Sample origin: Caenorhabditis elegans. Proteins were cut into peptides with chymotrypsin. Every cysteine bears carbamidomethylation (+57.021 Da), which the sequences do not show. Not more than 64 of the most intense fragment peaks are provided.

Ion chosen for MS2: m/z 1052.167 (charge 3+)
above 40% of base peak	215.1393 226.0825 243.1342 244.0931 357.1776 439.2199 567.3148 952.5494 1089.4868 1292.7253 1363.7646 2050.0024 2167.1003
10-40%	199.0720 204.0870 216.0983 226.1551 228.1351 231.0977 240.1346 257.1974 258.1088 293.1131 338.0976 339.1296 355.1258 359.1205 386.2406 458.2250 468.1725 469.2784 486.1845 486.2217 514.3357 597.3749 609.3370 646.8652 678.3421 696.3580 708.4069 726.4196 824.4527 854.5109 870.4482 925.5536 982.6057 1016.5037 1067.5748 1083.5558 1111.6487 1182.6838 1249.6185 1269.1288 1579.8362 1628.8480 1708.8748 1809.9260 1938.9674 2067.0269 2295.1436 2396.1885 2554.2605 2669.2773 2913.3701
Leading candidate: IENEDGTTEVQETESEAPKDKKEKKEY
Estimated probability: 99%
PTMs: none; Calculated monoisotopic mass: 3153.4837 Da; Bonds covered: 20 of 26; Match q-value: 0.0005; Species: Caenorhabditis elegans; Residues whose order the peaks leave open: I1-E2, G6-T7, S15-E16, P18-K19, K25-Y27
Peak annotations: [(215.1393, "a2"), (216.0983, "int. EN-CO"), (226.0825, "int. EN-H2O"), (226.1551, "int. PK"), (228.1351, "int. VQ"), (231.0977, "int. TE"), (243.1342, "b2"), (244.0931, "int. EN"), (257.1974, "int. KK"), (258.1088, "int. QE"), (293.1131, "y2-H2O"), (357.1776, "b3"), (359.1205, "int. NED"), (386.2406, "int. KKE"), (439.2199, "y3"), (458.2250, "a4"), (469.2784, "int. PKDK"), (486.2217, "b4"), (514.3357, "int. KKEK"), (567.3148, "y4"), (597.3749, "int. PKDKK"), (646.8652, "y10(2+)"), (678.3421, "y5-H2O"), (696.3580, "y5"), (726.4196, "int. PKDKKE"), (824.4527, "y6"), (952.5494, "y7"), (1067.5748, "y8"), (1083.5558, "y18(2+)"), (1269.1288, "y22-NH3(2+)"), (1292.7253, "y10"), (1363.7646, "y11"), (1579.8362, "y13"), (1708.8748, "y14"), (1809.9260, "y15"), (1938.9674, "y16"), (2050.0024, "y17-NH3"), (2067.0269, "y17"), (2295.1436, "y19"), (2396.1885, "y20"), (2554.2605, "y22"), (2669.2773, "y23")]